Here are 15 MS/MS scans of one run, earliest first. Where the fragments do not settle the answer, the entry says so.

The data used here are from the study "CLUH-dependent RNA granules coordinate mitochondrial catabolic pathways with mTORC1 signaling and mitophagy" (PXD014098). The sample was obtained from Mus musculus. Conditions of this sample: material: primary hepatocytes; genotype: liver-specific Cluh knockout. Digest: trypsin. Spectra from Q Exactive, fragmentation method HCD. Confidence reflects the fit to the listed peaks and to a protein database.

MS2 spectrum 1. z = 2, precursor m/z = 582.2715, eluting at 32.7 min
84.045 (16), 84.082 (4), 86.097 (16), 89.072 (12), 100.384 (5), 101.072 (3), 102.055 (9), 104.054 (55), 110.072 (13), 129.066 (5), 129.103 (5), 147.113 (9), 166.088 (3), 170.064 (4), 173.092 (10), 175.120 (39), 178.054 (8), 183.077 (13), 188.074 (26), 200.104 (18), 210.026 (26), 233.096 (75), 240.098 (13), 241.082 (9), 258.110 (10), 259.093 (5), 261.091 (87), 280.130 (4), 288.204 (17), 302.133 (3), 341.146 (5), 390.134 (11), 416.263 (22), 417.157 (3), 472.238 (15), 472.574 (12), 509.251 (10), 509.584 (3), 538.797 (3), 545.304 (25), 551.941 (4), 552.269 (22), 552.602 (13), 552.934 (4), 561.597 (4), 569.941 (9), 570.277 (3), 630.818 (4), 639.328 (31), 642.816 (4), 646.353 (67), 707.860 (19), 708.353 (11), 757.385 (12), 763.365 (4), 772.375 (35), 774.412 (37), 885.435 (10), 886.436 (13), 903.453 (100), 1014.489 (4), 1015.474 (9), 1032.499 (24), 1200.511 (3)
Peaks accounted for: 903.45 y7, 261.09 b2, 233.10 a2, 646.35 y5, 104.05 imm(M), 175.12 y1, 774.41 y6, 545.30 y4, 1032.50 y8, 416.26 y3, 288.20 y2, 84.05 imm(E-H2O), 86.10 imm(L/I), 472.24 int TQ(deam)QI, 886.44 y7-NH3, 240.10 int EQ-H2O, 757.39 y6-NH3, 390.13 b3, 258.11 int EQ, 241.08 int EE-H2O, 1015.47 y8-NH3, 102.06 imm(E), 259.09 int EE, 1014.49 y8-H2O, 101.07 imm(Q)
Ranked matches:
1. MEEQTQ(deam)QIR, high, 95%
Modified residues: deamidation on Q6; Precursor neutral mass: 1162.528 Da

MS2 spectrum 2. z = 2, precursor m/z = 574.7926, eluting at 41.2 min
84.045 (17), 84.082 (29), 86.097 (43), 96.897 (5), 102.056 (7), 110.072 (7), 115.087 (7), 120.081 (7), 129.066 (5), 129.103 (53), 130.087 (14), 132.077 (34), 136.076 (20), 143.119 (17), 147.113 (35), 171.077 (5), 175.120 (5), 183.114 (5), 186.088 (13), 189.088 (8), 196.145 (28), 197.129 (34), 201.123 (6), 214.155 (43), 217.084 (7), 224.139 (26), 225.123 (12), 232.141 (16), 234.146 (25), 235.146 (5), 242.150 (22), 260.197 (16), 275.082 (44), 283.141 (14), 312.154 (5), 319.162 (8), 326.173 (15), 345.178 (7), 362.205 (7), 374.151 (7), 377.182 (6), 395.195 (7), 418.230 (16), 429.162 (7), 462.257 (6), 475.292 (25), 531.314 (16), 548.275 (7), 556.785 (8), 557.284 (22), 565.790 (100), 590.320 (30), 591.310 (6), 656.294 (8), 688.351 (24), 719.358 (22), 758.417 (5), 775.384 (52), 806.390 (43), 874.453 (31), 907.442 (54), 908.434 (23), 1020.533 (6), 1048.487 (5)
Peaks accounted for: 565.79 p-H2O++, 907.44 y8, 129.10 y1-H2O, 806.39 y7, 214.16 a2, 86.10 imm(L/I), 147.11 y1, 590.32 y5, 84.08 imm(K-NH3), 224.14 b2-H2O, 475.29 y4, 234.15 y2, 719.36 y6, 242.15 b2, 84.05 imm(E-H2O), 326.17 b3-NH3, 130.09 y1-NH3, 225.12 b2-NH3, 656.29 b6-H2O, 189.09 int TS, 102.06 imm(E), 362.21 y3, 345.18 y3-NH3, 217.08 int SE, 1020.53 y9, 171.08 int TS-H2O
Ranked matches:
1. QLTSEN(deam)LQSK, very high, 99%
Modified residues: deamidation on N6; Precursor neutral mass: 1147.571 Da

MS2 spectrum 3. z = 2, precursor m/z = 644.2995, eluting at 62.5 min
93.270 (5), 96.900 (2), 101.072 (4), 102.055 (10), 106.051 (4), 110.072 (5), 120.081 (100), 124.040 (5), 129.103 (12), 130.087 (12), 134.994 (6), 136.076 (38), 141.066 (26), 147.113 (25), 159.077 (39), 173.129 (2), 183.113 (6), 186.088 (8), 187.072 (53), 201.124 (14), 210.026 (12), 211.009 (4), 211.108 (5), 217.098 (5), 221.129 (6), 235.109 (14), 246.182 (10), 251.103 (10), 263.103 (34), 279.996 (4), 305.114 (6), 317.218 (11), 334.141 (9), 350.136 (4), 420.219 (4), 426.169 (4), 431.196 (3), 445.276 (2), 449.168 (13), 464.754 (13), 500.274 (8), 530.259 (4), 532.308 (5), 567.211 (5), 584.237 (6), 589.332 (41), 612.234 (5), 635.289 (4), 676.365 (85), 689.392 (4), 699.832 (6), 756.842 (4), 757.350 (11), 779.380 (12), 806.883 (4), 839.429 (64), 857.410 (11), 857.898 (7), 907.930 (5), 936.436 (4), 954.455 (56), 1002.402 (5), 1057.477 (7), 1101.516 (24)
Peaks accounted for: 120.08 imm(F), 676.37 y7, 839.43 y8, 954.46 y9, 187.07 b2, 589.33 y6, 159.08 a2, 136.08 imm(Y), 263.10 int FD, 147.11 y1, 1101.52 y10, 235.11 int FD-CO, 449.17 b4, 129.10 y1-H2O, 130.09 y1-NH3, 317.22 y3, 246.18 y2, 251.10 int YS, 102.06 imm(E), 334.14 b3, 584.24 a5, 532.31 y5, 612.23 b5, 635.29 p-H2O++, 936.44 y9-H2O, 420.22 y8++, 426.17 int FDY, 101.07 imm(Q), 445.28 y4
Ranked matches:
1. GEFDYSGSQAVK, very high, 99%
Modified residues: none; Precursor neutral mass: 1286.584 Da

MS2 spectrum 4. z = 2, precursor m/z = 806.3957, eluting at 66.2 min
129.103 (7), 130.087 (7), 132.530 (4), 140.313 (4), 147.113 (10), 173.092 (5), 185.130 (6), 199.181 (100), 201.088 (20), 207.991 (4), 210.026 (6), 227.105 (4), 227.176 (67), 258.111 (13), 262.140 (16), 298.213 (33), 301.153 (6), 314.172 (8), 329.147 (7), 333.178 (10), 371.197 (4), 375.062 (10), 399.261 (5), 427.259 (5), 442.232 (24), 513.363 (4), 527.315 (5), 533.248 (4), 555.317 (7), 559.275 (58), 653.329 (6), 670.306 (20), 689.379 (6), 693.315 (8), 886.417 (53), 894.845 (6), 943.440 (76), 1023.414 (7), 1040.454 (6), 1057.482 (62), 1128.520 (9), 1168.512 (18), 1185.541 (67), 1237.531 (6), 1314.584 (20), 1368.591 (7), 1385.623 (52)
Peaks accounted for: 199.18 a2, 943.44 y9, 227.18 b2, 1185.54 y12, 1057.48 y10, 559.28 y5, 886.42 y8, 1385.62 y14, 298.21 b3, 670.31 y6-H2O, 1314.58 y13, 201.09 int AE, 1168.51 y12-NH3, 262.14 y2, 258.11 int AEG, 147.11 y1, 333.18 y3, 1128.52 y11, 693.32 y14++, 314.17 int IAE, 329.15 int AEGA, 1368.59 y14-NH3, 130.09 y1-NH3, 129.10 y1-H2O, 555.32 b6, 1040.45 y10-NH3, 185.13 int IA, 173.09 int AE-CO, 399.26 a4, 427.26 b4, 227.11 int T(fo)P
Ranked matches:
1. IIAEGANGPTT(fo)PEADK, low, 60%
2. IIAEGANGPT(fo)TPEADK, very low, 30%
Precursor neutral mass: 1610.777 Da

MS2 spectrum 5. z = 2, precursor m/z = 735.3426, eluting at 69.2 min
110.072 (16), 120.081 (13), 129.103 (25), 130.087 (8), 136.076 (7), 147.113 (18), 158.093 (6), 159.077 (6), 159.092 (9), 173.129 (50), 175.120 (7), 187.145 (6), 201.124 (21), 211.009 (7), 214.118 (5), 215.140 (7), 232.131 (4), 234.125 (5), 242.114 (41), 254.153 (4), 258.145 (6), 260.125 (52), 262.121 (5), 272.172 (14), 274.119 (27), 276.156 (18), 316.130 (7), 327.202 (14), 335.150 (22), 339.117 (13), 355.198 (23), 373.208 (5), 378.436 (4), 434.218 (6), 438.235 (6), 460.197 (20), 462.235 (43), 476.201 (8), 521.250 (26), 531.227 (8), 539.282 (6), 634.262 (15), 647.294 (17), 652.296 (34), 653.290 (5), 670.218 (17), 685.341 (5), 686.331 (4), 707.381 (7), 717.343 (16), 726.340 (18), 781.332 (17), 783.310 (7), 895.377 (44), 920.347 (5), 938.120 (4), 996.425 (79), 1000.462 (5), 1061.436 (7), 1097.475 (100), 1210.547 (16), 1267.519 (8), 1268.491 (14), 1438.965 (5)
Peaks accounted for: 1097.48 y9, 996.43 y8, 260.13 b3, 895.38 y7, 242.11 b3-H2O, 652.30 y5, 521.25 y4, 355.20 b4-H2O, 335.15 y2, 726.34 p-H2O++, 781.33 y6, 647.29 y11-H2O++, 1210.55 y10, 215.14 int TL, 175.12 y1, 434.22 y3, 187.15 int TL-CO, 159.08 b2, 158.09 y1-NH3, 373.21 b4, 232.13 a3
Ranked matches:
1. TGTLTTNQ(deam)MSVC(cam)R, very high, 98%
Modified residues: deamidation on Q8 and carbamidomethylation on C12; Precursor neutral mass: 1468.671 Da

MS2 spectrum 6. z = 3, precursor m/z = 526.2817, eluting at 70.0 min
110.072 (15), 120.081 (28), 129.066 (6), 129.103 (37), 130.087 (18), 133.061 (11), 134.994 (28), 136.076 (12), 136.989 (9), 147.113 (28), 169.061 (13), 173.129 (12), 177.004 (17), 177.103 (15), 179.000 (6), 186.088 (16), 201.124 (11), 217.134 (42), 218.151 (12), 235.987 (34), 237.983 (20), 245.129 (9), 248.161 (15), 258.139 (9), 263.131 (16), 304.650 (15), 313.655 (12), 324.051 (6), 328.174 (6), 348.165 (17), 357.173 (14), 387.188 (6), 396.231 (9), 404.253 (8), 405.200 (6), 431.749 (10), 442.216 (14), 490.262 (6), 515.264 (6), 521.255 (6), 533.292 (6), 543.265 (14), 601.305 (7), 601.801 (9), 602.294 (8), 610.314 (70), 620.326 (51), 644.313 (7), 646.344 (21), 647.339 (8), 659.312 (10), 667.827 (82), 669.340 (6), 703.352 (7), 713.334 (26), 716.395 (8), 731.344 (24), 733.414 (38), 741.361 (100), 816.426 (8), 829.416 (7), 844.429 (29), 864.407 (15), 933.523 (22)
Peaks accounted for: 620.33 y6, 733.41 y7, 129.10 y1-H2O, 844.43 b8, 147.11 y1, 713.33 b7-H2O, 731.34 b7, 933.52 y9, 130.09 y1-NH3, 263.13 b5-H2O++, 357.17 b7-H2O++, 442.22 b4, 543.27 b5, 218.15 y2, 313.66 b6-H2O++, 201.12 y2-NH3, 404.25 y4, 644.31 b6, 703.35 a7, 328.17 b3, 533.29 y5, 387.19 int Q(deam)SVA
Ranked matches:
1. RGNNTTSLLSQ(deam)SVAK, very high, 99%
Modified residues: deamidation on Q11; Precursor neutral mass: 1575.823 Da

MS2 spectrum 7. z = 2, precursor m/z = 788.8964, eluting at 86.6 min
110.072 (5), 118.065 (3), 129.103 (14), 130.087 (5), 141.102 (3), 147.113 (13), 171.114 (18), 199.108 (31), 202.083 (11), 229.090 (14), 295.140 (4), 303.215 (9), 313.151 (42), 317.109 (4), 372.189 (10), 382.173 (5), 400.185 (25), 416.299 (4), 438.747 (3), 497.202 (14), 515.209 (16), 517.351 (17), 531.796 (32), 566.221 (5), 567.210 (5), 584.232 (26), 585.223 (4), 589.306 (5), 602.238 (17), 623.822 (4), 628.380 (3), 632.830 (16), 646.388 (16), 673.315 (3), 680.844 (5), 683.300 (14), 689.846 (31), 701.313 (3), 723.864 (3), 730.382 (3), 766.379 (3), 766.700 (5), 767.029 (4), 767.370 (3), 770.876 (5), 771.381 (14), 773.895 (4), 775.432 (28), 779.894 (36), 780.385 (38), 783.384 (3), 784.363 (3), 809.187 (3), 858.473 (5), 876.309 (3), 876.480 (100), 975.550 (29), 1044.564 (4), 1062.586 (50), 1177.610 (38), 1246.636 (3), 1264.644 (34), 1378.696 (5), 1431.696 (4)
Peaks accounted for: 876.48 y7, 1062.59 y9, 313.15 b3, 1177.61 y10, 780.39 p-NH3++, 779.89 p-H2O++, 1264.64 y11, 531.80 y9++, 199.11 b2, 689.85 y12++, 975.55 y8, 775.43 y6, 584.23 b6-H2O, 400.19 b4, 171.11 a2, 602.24 b6, 517.35 y4, 632.83 y11++, 515.21 b5, 646.39 y5, 497.20 b5-H2O, 129.10 y1-H2O, 683.30 b7-H2O, 147.11 y1, 202.08 int NS, 372.19 a4, 303.22 y2, 589.31 y10++, 858.47 y7-H2O, 382.17 b4-H2O, 130.09 y1-NH3, 680.84 y12-H2O++, 1378.70 y12, 295.14 b3-H2O, 585.22 b6-NH3, 416.30 y3, 623.82 y11-H2O++, 317.11 int NSD, 1044.56 y9-H2O, 1246.64 y11-H2O, 438.75 y7++, 673.32 a7, 701.31 b7, 628.38 y5-H2O
Ranked matches:
1. (fo)-GLNSDSVTEETLRK, high, 90%
Modified residues: formylation on the N-terminus; Precursor neutral mass: 1575.778 Da

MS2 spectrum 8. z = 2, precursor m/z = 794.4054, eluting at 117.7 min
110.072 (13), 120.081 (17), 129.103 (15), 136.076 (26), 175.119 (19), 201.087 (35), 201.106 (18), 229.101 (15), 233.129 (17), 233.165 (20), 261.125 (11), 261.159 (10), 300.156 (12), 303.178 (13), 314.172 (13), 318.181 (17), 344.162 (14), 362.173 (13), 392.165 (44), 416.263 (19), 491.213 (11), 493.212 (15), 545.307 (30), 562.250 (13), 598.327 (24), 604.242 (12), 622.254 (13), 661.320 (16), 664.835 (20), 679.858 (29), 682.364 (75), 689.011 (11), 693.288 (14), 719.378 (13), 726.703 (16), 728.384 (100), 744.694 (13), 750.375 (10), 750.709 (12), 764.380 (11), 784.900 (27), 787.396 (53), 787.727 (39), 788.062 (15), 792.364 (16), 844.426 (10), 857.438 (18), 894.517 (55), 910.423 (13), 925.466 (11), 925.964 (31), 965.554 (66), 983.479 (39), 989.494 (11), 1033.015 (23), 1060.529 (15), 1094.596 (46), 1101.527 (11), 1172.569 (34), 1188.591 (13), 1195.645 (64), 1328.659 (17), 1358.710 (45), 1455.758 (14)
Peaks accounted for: 728.38 y12++, 682.36 y5, 965.55 y8, 1195.65 y10, 894.52 y7, 1094.60 y9, 1358.71 y11, 392.17 b3, 201.09 int EA, 545.31 y4, 679.86 y11++, 784.90 p-H2O++, 136.08 imm(Y), 598.33 y10++, 175.12 y1, 416.26 y3, 201.11 a2, 233.13 int PY-CO, 792.36 b7, 661.32 int PYTEAV, 493.21 b4, 229.10 b2, 693.29 b6, 344.16 int PYT-H2O, 1455.76 y12, 562.25 int PYTEA, 110.07 imm(H), 719.38 y12-H2O++, 622.25 b5, 362.17 int PYT, 303.18 y2, 604.24 b5-H2O, 300.16 int EAV, 261.13 int PY, 491.21 int PYTE
Ranked matches:
1. MPYTEAVIHEIQR as its M+1 isotope, very high, 99%
Modified residues: none; Precursor neutral mass: 1586.796 Da (M+1 peak)

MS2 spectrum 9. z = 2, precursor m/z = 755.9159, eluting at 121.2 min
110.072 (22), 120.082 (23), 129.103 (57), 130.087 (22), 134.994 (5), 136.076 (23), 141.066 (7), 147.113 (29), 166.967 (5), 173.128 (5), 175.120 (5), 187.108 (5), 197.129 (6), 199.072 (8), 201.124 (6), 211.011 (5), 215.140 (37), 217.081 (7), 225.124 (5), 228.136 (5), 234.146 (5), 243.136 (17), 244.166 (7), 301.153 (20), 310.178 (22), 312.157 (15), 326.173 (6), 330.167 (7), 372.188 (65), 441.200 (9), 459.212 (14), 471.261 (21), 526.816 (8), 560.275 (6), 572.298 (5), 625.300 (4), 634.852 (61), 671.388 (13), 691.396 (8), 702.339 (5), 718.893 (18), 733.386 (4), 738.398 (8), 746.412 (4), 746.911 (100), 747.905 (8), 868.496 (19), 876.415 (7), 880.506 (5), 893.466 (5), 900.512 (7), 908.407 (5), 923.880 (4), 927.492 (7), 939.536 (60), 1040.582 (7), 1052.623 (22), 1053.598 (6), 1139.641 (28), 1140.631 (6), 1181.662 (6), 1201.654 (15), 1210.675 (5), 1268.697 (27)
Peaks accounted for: 746.91 p-H2O++, 372.19 y4, 634.85 y12++, 939.54 y9, 129.10 y1-H2O, 215.14 a2, 147.11 y1, 1139.64 b10, 1268.70 y12, 130.09 y1-NH3, 1052.62 y10, 471.26 y5, 301.15 y3, 868.50 y8, 243.14 b2, 312.16 b3-H2O, 459.21 b4, 441.20 b4-H2O, 199.07 int SE-H2O, 691.40 y13++, 526.82 y10++, 927.49 b8, 1040.58 b9, 217.08 int SE, 330.17 b3, 201.12 int LS, 1181.66 y11, 1210.68 b11, 187.11 y2-NH3, 572.30 b5, 225.12 b2-H2O, 173.13 int LS-CO
Ranked matches:
1. ELSEIAQRIVAN(-nh3)GK, moderate, 65%
Precursor neutral mass: 1509.817 Da

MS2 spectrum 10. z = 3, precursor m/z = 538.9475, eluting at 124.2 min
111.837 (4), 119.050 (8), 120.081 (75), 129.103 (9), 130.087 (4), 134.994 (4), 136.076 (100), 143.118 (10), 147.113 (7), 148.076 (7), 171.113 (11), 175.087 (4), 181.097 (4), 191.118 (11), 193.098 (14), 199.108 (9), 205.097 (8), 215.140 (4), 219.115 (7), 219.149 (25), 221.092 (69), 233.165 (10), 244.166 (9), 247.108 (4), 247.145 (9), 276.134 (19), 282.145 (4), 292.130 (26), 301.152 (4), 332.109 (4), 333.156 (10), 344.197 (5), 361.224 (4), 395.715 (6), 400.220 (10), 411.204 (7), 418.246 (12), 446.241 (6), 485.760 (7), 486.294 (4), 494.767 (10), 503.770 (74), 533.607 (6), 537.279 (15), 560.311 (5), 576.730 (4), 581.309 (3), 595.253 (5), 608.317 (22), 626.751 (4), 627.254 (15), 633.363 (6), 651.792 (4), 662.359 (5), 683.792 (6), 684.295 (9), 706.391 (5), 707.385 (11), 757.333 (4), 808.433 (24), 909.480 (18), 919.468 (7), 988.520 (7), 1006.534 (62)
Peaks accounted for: 136.08 imm(Y), 120.08 imm(F), 503.77 y10++, 221.09 b2, 1006.53 y10, 292.13 b3, 808.43 y8, 608.32 y6, 276.13 int GAF, 909.48 y9, 537.28 y5, 193.10 a2, 191.12 int AF-CO, 707.39 y7, 171.11 int GL, 333.16 int GAFG, 143.12 int GL-CO, 494.77 y10-H2O++, 400.22 y4, 129.10 y1-H2O, 199.11 int PT, 205.10 int FG, 988.52 y10-H2O, 147.11 y1, 219.12 int AF, 446.24 y9-H2O++, 395.72 y8-H2O++, 560.31 y11++, 662.36 y13++, 301.15 y3, 130.09 y1-NH3, 181.10 int PT-H2O
Ranked matches:
1. YGAFGLPTTVAHVD(-h2o)GK, high, 85%
Modified residues: dehydration on D14; Precursor neutral mass: 1613.821 Da

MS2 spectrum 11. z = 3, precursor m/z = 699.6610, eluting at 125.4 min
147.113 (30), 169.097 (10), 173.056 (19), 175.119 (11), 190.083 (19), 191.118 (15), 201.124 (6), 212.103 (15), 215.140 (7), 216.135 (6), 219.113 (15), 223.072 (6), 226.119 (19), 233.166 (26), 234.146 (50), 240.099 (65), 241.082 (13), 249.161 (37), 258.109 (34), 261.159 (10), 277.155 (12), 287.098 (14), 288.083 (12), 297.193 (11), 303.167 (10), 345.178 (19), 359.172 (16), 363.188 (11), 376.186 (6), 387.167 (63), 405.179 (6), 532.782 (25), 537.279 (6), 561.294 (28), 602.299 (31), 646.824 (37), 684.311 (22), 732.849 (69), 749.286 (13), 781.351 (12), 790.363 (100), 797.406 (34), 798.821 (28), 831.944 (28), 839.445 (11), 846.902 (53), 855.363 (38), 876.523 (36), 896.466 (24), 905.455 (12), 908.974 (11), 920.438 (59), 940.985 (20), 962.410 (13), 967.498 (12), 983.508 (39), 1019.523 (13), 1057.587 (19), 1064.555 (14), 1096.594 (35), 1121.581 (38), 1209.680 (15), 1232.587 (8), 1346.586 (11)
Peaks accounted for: 790.36 y13++, 732.85 y12++, 240.10 b2-H2O, 387.17 b3-H2O, 920.44 y15++, 846.90 y14++, 234.15 y2, 646.82 y10++, 258.11 b2, 602.30 y9-H2O++, 147.11 y1, 233.17 int FL-CO, 345.18 y3-H2O, 173.06 int DG, 1019.52 y8, 241.08 b2-NH3, 288.08 int DGD, 781.35 y13-H2O++, 363.19 y3, 261.16 int FL, 405.18 b3, 216.14 y2-H2O, 376.19 int FLD
Ranked matches:
1. EQFLDGDAW(ox)TNRWVESK, moderate, 70%
Precursor neutral mass: 2095.961 Da

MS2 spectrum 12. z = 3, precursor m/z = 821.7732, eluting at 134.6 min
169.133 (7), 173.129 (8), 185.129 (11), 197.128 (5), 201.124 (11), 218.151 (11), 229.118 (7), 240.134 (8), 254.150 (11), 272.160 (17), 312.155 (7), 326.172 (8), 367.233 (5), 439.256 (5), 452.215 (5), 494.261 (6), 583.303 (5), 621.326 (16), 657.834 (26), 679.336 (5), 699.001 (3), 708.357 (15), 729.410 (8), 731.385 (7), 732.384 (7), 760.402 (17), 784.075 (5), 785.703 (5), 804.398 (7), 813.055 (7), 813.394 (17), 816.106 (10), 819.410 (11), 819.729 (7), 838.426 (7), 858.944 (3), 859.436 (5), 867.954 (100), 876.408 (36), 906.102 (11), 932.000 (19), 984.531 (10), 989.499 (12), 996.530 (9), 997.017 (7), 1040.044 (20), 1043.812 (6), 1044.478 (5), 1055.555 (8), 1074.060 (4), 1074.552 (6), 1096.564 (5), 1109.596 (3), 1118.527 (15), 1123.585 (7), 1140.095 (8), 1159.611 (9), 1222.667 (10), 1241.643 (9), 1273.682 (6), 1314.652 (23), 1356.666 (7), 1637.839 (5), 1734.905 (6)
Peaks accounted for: 867.95 y15++, 1040.04 y18++, 932.00 y16++, 272.16 b3, 760.40 y20+++, 621.33 y10++, 819.41 y14++, 254.15 b3-H2O, 218.15 y2, 185.13 b2, 201.12 y2-NH3, 816.11 p-NH3+++, 984.53 y8, 1222.67 b12, 996.53 y17++, 1241.64 y10, 1055.56 y9, 1140.10 y20++, 729.41 b7, 1123.59 b20++, 1356.67 y11, 229.12 int ID, 731.39 b14-H2O++, 494.26 int PPAID, 1734.91 y15, 859.44 y15-NH3++, 784.08 y21+++, 583.30 b6-H2O, 1637.84 y14, 1096.56 y19++, 367.23 b4-H2O, 1074.06 b19++, 858.94 y15-H2O++
Ranked matches:
1. LASLSEKPPAIDWAYYRANVAK, very high, 99%
Modified residues: none; Precursor neutral mass: 2462.298 Da

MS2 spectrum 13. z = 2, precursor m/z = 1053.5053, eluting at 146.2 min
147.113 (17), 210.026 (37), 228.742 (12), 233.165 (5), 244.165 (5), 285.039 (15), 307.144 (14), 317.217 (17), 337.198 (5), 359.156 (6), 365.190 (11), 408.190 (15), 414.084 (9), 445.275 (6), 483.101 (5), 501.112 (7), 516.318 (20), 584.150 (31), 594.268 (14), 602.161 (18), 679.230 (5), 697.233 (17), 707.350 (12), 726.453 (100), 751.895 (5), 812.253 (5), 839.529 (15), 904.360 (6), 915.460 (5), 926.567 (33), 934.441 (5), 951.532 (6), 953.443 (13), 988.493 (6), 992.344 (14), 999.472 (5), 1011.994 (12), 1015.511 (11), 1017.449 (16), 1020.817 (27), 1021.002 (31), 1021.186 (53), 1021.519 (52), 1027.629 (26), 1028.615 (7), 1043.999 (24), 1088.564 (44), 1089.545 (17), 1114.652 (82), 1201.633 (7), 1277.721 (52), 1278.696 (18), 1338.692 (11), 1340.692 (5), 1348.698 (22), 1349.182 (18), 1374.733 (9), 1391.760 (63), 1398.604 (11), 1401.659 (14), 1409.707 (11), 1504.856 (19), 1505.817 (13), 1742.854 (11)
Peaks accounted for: 1088.56 y9, 1021.00 p-CH4SO++, 1044.00 p-H2O++, 147.11 y1, 1017.45 b9, 408.19 y3, 307.14 y2, 594.27 y4, 953.44 b9-CH4SO, 707.35 y5, 1338.69 y11, 1201.63 y10, 988.49 y17++, 904.36 b8, 679.23 b6-NH3
Ranked matches:
1. EM(ox)NSAFAHLPQGVLWTC(cam)K as its M+1 isotope, very high, 98%
Modified residues: oxidation on M2 and carbamidomethylation on C17; Precursor neutral mass: 2104.996 Da (M+1 peak)

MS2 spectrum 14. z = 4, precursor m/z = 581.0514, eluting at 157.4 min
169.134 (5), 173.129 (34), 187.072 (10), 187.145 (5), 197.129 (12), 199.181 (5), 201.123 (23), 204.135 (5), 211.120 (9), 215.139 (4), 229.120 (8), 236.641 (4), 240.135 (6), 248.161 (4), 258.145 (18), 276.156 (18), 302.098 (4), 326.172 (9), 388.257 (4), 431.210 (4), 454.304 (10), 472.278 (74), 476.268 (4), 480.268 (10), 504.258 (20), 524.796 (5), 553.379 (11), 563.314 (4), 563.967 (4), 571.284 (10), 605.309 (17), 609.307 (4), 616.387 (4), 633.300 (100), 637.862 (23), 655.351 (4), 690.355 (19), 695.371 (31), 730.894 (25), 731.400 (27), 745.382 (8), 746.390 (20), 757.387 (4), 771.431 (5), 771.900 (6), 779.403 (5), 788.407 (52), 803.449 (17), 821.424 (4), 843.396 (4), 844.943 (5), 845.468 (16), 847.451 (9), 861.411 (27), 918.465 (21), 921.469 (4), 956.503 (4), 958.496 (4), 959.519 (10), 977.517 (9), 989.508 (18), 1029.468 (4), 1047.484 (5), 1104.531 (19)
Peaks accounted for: 633.30 b5, 472.28 y4, 788.41 y14++, 695.37 y12++, 861.41 b7, 731.40 y13++ isotope, 730.89 y13++, 637.86 y11++, 201.12 int LN(deam)-CO, 746.39 b6, 504.26 b4, 258.15 y2-H2O, 276.16 y2, 605.31 a5, 197.13 int PV, 187.07 int N(deam)A, 211.12 b2-NH3, 326.17 int LDP, 229.12 int LN(deam), 779.40 y14-H2O++, 844.94 y15++, 187.15 int TL-CO, 169.13 int PV-CO, 1047.48 b9, 302.10 int N(deam)AD, 843.40 b7-H2O, 236.64 y4++, 431.21 b7++, 215.14 int TL, 1029.47 b9-H2O
Ranked matches:
1. ARFEELN(deam)ADLFRGTLDPVEK, high, 90%
Modified residues: deamidation on N7; Precursor neutral mass: 2320.176 Da

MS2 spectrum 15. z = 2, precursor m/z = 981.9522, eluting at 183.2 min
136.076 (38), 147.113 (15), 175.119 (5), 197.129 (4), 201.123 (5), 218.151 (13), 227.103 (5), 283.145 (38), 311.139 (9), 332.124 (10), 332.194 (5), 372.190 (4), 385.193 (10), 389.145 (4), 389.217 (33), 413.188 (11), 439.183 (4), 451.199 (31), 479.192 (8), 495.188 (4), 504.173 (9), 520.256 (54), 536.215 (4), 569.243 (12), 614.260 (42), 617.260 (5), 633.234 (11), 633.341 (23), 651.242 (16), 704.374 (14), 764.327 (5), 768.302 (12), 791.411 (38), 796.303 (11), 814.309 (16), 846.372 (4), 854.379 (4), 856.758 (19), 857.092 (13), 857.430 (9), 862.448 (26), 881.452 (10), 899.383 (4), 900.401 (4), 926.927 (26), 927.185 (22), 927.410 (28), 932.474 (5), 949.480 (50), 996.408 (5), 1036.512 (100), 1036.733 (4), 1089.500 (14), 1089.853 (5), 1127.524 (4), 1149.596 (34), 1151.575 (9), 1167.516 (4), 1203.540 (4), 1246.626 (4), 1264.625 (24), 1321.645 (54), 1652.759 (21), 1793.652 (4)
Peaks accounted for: 1036.51 y11, 520.26 y5, 1321.65 y14, 949.48 y10, 283.15 a2, 791.41 y8, 136.08 imm(Y), 1149.60 y12, 389.22 y4, 862.45 y9, 1264.63 y13, 633.34 y6, 1652.76 y17, 814.31 b7, 147.11 y1, 704.37 y7, 218.15 y2, 796.30 b7-H2O, 332.12 int FD(-h2o)S, 311.14 b2, 479.19 int FD(-h2o)SF, 332.19 y3, 201.12 y2-NH3, 996.41 b9-H2O, 495.19 b4, 389.15 int D(-h2o)SFG, 372.19 y4-NH3
Ranked matches:
1. YFD(-h2o)SFGDLSSASAIMGNAK, moderate, 65%
2. YFDS(-h2o)FGDLSSASAIMGNAK, very low, 25%
Precursor neutral mass: 1961.890 Da